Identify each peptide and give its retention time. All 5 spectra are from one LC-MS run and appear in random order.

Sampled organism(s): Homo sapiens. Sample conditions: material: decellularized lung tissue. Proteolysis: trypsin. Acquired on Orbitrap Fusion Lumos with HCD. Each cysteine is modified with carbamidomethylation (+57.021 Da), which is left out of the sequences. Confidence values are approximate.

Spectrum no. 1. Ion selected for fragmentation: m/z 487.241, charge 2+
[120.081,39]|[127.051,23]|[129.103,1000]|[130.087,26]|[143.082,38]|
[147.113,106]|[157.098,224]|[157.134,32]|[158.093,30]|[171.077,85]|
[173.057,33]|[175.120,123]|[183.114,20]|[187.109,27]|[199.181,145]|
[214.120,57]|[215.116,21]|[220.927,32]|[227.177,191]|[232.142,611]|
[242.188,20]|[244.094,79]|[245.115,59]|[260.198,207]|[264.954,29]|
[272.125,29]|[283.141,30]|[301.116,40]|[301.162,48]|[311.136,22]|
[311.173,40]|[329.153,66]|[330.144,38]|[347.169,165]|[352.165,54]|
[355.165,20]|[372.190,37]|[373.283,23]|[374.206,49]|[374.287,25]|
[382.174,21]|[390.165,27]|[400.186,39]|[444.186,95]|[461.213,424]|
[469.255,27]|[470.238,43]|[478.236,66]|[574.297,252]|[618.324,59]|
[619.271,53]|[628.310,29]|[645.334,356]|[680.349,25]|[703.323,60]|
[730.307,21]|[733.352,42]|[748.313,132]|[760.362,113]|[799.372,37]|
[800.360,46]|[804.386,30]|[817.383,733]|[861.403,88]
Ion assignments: 175.120 = y1+ +R, 232.142 = y2+ +G, 347.169 = y3+ +N[Deamidated], 461.213 = y4+ +N, 574.297 = y5+ +I, 645.334 = y6+ +A, 760.362 = y7+ +D, 817.383 = y8+ +G, 157.098 = b2+ +GV, 214.120 = b3+ +G, 400.186 = b5+ +DA, 158.093 = y1-NH3+, 215.116 = y2-NH3+, 330.144 = y3-NH3+, 444.186 = y4-NH3+, 628.310 = y6-NH3+, 800.360 = y8-NH3+, 311.136 = b4-H2O+, 382.174 = b5-H2O+, 129.103 = a2+, 372.190 = a5+, 478.236 = precursor-H2O++, 173.057 = int(GD), 244.094 = int(GDA), 272.125 = int(VGD)
Sequence: GVGDAINN[Deamidated]GR - confident
Recorded at 34.5 min

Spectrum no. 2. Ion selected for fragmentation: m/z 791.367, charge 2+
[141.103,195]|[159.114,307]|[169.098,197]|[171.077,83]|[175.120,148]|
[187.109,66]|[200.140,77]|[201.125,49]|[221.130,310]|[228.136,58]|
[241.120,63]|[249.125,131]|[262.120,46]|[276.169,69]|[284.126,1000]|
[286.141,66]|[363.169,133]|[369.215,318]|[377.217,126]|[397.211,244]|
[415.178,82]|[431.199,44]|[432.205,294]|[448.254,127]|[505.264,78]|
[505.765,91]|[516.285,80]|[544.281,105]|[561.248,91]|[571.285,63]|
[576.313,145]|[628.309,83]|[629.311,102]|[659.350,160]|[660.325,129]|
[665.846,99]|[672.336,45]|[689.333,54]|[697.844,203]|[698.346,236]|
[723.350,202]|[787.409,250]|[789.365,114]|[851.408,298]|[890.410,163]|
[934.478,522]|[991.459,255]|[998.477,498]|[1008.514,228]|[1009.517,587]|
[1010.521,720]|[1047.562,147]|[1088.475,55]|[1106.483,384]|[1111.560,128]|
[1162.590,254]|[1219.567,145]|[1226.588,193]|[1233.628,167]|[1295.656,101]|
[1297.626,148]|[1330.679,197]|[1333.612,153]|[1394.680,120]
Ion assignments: 175.120 = y1+ +R, 432.205 = y3+ +PC, 561.248 = y4+ +E, 789.365 = y6+ +EV, 890.410 = y7+ +T, 991.459 = y8+ +T, 1106.483 = y9+ +N[Deamidated], 1219.567 = y10+ +L, 1333.612 = y11+ +N, 249.125 = b2+ +TF, 363.169 = b3+ +N, 415.178 = y3-NH3+, 1088.475 = y9-H2O+, 221.130 = a2+
Sequence: TFNLN[Deamidated]TTEVEPCR - confident
Recorded at 67.6 min

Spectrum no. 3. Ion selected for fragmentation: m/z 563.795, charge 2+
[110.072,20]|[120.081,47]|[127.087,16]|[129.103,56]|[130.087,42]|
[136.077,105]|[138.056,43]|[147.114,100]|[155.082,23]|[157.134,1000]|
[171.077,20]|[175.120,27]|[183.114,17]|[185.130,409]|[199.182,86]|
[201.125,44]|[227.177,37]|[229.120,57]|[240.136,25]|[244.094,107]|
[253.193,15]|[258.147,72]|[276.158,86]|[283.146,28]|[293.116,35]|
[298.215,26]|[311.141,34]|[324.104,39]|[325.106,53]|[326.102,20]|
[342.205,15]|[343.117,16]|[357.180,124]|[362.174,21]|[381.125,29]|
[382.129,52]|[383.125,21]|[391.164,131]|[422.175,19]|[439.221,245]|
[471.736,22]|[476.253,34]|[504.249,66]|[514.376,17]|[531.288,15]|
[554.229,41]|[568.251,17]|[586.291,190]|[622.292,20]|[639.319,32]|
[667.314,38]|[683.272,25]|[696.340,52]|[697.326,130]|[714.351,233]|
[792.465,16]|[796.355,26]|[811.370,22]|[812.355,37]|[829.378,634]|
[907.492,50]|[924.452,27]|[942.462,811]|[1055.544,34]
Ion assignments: 147.114 = y1+ +K, 276.158 = y2+ +E, 439.221 = y3+ +Y, 586.291 = y4+ +F, 714.351 = y5+ +Q, 829.378 = y6+ +D, 942.462 = y7+ +L, 471.736 = y7++, 1055.544 = y8+ +L, 185.130 = b2+ +AL, 298.215 = b3+ +L, 129.103 = y1-H2O+, 130.087 = y1-NH3+, 258.147 = y2-H2O+, 696.340 = y5-H2O+, 697.326 = y5-NH3+, 811.370 = y6-H2O+, 812.355 = y6-NH3+, 924.452 = y7-H2O+, 157.134 = a2+, 199.182 = int(LL-CO), 201.125 = int(LD-CO), 227.177 = int(LL), 229.120 = int(LD), 244.094 = int(DQ), 283.146 = int(FY-CO), 293.116 = int(YE), 311.141 = int(FY), 342.205 = int(LLD), 357.180 = int(LDQ), 391.164 = int(DQF), 504.249 = int(LDQF), 554.229 = int(DQFY), 120.081 = immonium F, 136.077 = immonium Y
Sequence: ALLDQFYEK - confident
Recorded at 75.6 min

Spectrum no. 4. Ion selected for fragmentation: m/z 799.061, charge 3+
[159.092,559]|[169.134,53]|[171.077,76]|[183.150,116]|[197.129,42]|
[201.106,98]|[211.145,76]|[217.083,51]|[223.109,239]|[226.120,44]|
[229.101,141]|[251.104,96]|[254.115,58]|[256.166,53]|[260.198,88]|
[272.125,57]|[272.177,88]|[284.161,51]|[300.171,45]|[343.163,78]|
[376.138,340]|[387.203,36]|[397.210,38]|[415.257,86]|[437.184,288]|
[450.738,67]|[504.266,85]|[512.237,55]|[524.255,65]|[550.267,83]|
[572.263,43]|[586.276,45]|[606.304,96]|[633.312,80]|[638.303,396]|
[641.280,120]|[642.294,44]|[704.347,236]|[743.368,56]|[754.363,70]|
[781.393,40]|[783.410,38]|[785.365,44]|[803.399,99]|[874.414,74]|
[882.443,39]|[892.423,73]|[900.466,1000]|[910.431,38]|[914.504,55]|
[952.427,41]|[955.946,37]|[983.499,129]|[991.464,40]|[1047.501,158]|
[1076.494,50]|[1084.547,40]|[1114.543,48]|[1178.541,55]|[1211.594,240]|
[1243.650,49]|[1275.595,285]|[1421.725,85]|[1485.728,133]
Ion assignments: 260.198 = y2+ +IK, 504.266 = y4+ +DE, 633.312 = y5+ +E, 704.347 = y6+ +A, 900.466 = y8+ +PV, 450.738 = y8++, 1047.501 = y9+ +M[Oxidation], 524.255 = y9++, 1178.541 = y10+ +M, 1275.595 = y11+ +P, 638.303 = y11++, 1485.728 = y13+ +PL, 743.368 = y13++, 251.104 = b2+ +SY, 437.184 = b3+ +W, 550.267 = b4+ +L, 910.431 = b8+, 983.499 = y9-CH4SO+, 1114.543 = y10-CH4SO+, 1211.594 = y11-CH4SO+, 606.304 = y11-CH4SO++, 892.423 = b8-H2O+, 223.109 = a2+, 169.134 = int(PV-CO), 183.150 = int(PL-CO), 197.129 = int(PV), 201.106 = int(PM-CO), 211.145 = int(PL), 229.101 = int(PM), 272.177 = int(WL-CO), 300.171 = int(WL), 376.138 = int(PMM[Oxidation]), 387.203 = int(WLS), 397.210 = int(PVAE), 512.237 = int(PVAED), 586.276 = int(PLPMM[Oxidation]), 641.280 = int(PVAEDE), 159.092 = immonium W
Sequence: SYWLSTTAPLPMM[Oxidation]PVAEDEIK - confident
Recorded at 101.2 min

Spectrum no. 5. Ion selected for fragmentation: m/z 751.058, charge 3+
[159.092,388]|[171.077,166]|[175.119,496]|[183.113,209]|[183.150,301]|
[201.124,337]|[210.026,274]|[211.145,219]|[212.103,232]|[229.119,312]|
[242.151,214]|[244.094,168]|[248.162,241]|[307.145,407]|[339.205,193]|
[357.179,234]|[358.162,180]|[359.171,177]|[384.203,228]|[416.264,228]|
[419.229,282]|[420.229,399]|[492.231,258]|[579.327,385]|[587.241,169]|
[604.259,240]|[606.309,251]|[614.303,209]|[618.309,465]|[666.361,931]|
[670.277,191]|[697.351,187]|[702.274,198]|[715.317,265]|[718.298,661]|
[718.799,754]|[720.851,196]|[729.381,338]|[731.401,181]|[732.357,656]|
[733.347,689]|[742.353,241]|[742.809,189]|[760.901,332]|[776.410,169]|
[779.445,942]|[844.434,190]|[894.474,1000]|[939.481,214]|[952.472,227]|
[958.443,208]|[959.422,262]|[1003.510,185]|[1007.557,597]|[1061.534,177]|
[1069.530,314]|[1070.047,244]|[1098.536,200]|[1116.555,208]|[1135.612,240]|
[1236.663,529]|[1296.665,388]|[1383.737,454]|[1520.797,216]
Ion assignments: 175.119 = y1+ +R, 416.264 = y3+ +LQ, 579.327 = y4+ +Y, 666.361 = y5+ +S, 779.445 = y6+ +L, 894.474 = y7+ +D, 1007.557 = y8+ +L, 1135.612 = y9+ +Q, 1236.663 = y10+ +T, 1383.737 = y11+ +F, 1520.797 = y12+ +H, 760.901 = y12++, 229.119 = b2+ +LN[Deamidated], 357.179 = b3+ +Q, 1116.555 = b9+, 939.481 = y15-NH3++, 1003.510 = y16-NH3++, 614.303 = b5-H2O+, 1098.536 = b9-H2O+, 201.124 = a2+, 242.151 = int(QL), 244.094 = int(N[Deamidated]Q), 384.203 = int(FVH)
Sequence: LN[Deamidated]QQFVHFTQLDLSYLQR - confident
Recorded at 99.2 min